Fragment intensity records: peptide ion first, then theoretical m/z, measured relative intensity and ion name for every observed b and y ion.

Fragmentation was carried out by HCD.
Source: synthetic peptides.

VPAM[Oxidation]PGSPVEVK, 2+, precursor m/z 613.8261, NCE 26
564.292 [100] [y11++]
812.451 [58] [y8]
415.201 [29] [b4]
246.181 [19] [y2]
981.471 [16] [b10]
1030.524 [13] [y10]
147.113 [8] [y1]
197.128 [8] [b2]
480.247 [7] [y9++]
268.166 [6] [b3]
1080.539 [6] [b11]
959.487 [6] [y9]
571.345 [4] [y5]
852.428 [4] [b9]
656.307 [3] [b7]
375.224 [3] [y3]
515.766 [2] [y10++]
715.398 [2] [y7]
406.729 [2] [y8++]
1127.577 [2] [y11]
753.360 [1] [b8]
658.377 [1] [y6]
569.275 [1] [b6]
512.254 [1] [b5]

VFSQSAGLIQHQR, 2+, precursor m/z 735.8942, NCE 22
612.826 [100] [y11++]
851.485 [52] [y7]
1009.554 [42] [y9]
686.360 [36] [y12++]
568.295 [31] [y4]
922.522 [30] [y8]
681.379 [29] [y5]
303.178 [29] [y2]
440.236 [27] [y3]
1224.644 [26] [y11]
569.310 [26] [y10++]
1168.611 [11] [b11]
790.409 [10] [b8]
247.144 [9] [b2]
549.267 [8] [b5]
620.304 [8] [b6]
794.463 [7] [y6]
175.119 [6] [y1]

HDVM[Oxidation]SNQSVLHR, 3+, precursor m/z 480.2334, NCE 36
425.262 [100] [y3]
175.119 [78] [y1]
611.362 [76] [y5]
352.162 [60] [b3]
499.197 [50] [b4]
253.093 [50] [b2]
524.330 [48] [y4]
312.178 [39] [y2]
700.272 [15] [b6]
739.421 [13] [y6]
250.102 [11] [b4++]
213.135 [10] [y3++]
414.669 [6] [b7++]
156.593 [5] [y2++]
262.669 [5] [y4++]
586.229 [4] [b5]
350.640 [3] [b6++]

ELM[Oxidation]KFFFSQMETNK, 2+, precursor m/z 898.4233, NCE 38
837.377 [100] [y7]
261.156 [88] [y2]
362.203 [85] [y3]
1131.514 [79] [y9]
984.445 [78] [y8]
147.113 [57] [y1]
243.134 [55] [b2]
491.246 [53] [y4]
622.286 [53] [y5]
390.169 [43] [b3]
750.345 [35] [y6]

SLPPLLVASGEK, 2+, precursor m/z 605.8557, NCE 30
505.798 [100] [y10++]
457.271 [9] [y9++]
1010.588 [8] [y10]
913.535 [8] [y9]
201.123 [5] [b2]
147.113 [4] [y1]
816.483 [2] [y8]
590.314 [2] [y6]
703.398 [2] [y7]
491.246 [2] [y5]
298.176 [1] [b3]

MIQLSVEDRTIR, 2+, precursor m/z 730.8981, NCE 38
175.119 [100] [y1]
373.190 [66] [b3]
545.352 [38] [y4]
245.132 [35] [b2]
486.274 [33] [b4]
608.836 [26] [y10++]
389.251 [19] [y3]
665.378 [17] [y11++]
975.522 [8] [y8]
288.203 [8] [y2]
660.379 [8] [y5]
544.807 [7] [y9++]
488.265 [7] [y8++]
1088.606 [6] [y9]
1173.593 [6] [b10]
801.417 [5] [b7]

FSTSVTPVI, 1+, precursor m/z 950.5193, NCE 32
328.223 [100] [y3]
429.271 [70] [y4]
231.170 [21] [y2]
623.304 [18] [b6]
235.108 [17] [b2]
423.187 [13] [b4]
336.155 [9] [b3]
522.256 [8] [b5]
132.102 [3] [y1]

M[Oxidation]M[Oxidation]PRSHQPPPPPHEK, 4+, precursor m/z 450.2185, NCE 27
450.694 [100] [b7++]
510.267 [73] [y4]
607.320 [70] [y5]
449.743 [36] [y8++]
499.221 [34] [b8++]
704.373 [33] [y6]
333.150 [21] [b8+++]
801.425 [20] [y7]
401.216 [19] [y7++]
413.214 [12] [y3]
547.747 [12] [b9++]
772.323 [12] [b6]
300.799 [12] [b7+++]
352.690 [11] [y6++]
365.501 [10] [b9+++]
501.932 [10] [y13+++]
900.381 [9] [b7]
147.113 [8] [y1]

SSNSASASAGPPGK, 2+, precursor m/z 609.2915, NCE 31
771.400 [100] [y9]
842.437 [51] [y10]
398.240 [41] [y4]
613.330 [40] [y7]
929.469 [36] [y11]
684.367 [33] [y8]
455.261 [31] [y5]
526.298 [15] [y6]
1043.512 [12] [y12]
175.071 [12] [b2]
301.187 [12] [y3]
376.146 [11] [b4]
289.114 [9] [b3]
204.134 [5] [y2]
447.183 [3] [b5]